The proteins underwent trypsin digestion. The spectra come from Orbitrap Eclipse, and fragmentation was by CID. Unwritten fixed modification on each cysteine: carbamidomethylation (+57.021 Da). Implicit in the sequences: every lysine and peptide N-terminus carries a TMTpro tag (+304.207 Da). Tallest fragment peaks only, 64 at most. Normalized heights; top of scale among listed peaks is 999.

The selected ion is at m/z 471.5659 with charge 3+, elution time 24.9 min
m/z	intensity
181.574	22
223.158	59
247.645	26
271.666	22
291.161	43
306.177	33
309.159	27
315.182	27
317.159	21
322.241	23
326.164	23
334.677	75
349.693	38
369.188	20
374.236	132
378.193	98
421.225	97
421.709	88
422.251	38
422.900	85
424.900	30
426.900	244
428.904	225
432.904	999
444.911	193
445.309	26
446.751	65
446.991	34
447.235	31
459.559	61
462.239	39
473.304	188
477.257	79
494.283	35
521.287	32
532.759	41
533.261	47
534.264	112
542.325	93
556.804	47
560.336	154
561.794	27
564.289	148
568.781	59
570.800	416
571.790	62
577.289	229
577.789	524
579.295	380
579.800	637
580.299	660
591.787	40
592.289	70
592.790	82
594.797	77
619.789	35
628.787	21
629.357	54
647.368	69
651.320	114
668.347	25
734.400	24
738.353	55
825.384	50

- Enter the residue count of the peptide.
  9 residues long.

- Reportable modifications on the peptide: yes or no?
  Affirmative: phosphorylation on S1.

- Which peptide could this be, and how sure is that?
  S(+79.97)VSSSSYRR, probability 98%

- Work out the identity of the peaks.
  570.800 = b8-H3PO4(2+) | 473.304 = b2-H3PO4 | 560.336 = b3-H3PO4 | 564.289 = y4-NH3 | 651.320 = y5-NH3 | 378.193 = y6(2+) | 421.709 = y7(2+) | 477.257 = y3-NH3 | 334.677 = y5(2+) | 647.368 = b4-H3PO4 | 738.353 = y6-NH3 | 825.384 = y7-NH3 | 291.161 = y4(2+) | 462.239 = y8-H2O(2+) | 619.789 = b8(2+) | 494.283 = y3 | 247.645 = y3(2+) | 668.347 = y5 | 734.400 = b5-H3PO4 | 326.164 = y5-NH3(2+) | 369.188 = y6-H2O(2+)